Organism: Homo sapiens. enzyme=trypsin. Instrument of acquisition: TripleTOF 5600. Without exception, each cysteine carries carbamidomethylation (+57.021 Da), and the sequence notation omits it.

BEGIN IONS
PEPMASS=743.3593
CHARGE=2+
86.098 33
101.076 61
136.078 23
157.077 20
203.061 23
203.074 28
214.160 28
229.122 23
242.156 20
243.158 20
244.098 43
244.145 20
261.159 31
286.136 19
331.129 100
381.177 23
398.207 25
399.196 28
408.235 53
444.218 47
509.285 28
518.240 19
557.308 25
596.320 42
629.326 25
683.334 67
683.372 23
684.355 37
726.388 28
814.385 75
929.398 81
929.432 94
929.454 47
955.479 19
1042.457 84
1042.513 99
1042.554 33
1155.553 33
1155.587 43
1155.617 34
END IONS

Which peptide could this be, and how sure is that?
SDQLLDMSSTFNK 0.99

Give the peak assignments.
b_3 331.13
y_9 1042.51
y_7 814.39
y_6 683.33
y_3 408.24
b_4 444.22
y_10 1155.59
y_5 596.32
immonium L/I 86.10
y_2 261.16
y_4 509.29
b_5 557.31

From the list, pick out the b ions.
b3, b4 and b5.

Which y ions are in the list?
y2, y3, y4, y5, y6, y7, y9 and y10.